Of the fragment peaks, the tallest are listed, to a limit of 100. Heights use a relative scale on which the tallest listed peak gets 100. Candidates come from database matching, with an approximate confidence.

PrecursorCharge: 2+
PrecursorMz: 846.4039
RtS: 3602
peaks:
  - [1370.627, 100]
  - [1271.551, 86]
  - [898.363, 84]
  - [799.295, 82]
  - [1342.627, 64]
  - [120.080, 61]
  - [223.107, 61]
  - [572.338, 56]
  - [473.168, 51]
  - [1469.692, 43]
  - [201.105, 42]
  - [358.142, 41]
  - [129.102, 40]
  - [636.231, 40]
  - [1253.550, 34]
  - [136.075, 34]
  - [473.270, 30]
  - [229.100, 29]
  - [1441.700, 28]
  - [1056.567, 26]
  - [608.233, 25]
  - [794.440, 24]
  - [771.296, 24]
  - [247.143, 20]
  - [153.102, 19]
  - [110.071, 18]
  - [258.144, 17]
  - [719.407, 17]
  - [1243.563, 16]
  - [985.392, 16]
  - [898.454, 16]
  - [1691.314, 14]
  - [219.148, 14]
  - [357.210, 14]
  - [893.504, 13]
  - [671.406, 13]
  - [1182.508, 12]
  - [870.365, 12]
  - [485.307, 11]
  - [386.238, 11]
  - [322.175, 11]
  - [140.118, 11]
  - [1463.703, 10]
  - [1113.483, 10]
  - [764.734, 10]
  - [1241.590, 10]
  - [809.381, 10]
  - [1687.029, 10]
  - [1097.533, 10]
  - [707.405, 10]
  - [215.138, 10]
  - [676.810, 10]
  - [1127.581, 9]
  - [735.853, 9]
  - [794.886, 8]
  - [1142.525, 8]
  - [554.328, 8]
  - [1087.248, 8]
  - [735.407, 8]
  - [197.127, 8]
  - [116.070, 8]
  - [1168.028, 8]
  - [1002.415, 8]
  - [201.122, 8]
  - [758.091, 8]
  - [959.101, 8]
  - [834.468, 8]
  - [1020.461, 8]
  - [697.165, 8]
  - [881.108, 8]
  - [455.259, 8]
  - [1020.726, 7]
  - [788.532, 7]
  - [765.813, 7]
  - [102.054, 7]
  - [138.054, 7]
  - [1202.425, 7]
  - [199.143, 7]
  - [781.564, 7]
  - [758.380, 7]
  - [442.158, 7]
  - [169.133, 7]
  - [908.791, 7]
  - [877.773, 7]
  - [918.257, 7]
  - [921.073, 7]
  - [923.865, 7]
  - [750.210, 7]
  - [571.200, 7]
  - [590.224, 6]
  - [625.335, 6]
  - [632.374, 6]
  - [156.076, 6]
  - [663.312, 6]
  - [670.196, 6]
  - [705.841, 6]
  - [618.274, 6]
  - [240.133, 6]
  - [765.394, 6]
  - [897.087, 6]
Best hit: PMEDYYVSKSAVVFG
Confidence: 99%
Modified residues: none; Intensity explained: 66%; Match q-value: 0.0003; Species: Bos taurus; Observed mass: 1690.793 Da; Order taken from the database: P1-M2, S10-A11, F14-G15
Fragment matches: 102.054 -> imm. E; 120.080 -> imm. F; 136.075 -> imm. Y; 199.143 -> internal VV; 201.105 -> a2; 219.148 -> internal VF-CO; 223.107 -> y2; 229.100 -> b2; 240.133 -> internal SAV-H2O; 247.143 -> internal VF; 258.144 -> internal SAV; 322.175 -> y3; 357.210 -> internal SAVV; 358.142 -> b3; 386.238 -> internal KSAV; 442.158 -> internal DYY; 473.168 -> b4; 571.200 -> internal EDYY; 608.233 -> a5; 636.231 -> b5; 676.810 -> b12-H2O 2+; 707.405 -> y7; 771.296 -> a6; 794.440 -> y8; 799.295 -> b6; 870.365 -> a7; 893.504 -> y9; 898.363 -> b7; 985.392 -> b8; 1056.567 -> y10; 1113.483 -> b9; 1182.508 -> b10-H2O; 1243.563 -> a11; 1253.550 -> b11-H2O; 1271.551 -> b11; 1342.627 -> a12; 1370.627 -> b12; 1441.700 -> a13; 1463.703 -> y13; 1469.692 -> b13

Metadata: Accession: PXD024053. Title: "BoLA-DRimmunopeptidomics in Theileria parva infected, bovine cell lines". The sample under study is from Bos taurus. Digestion enzyme: none used.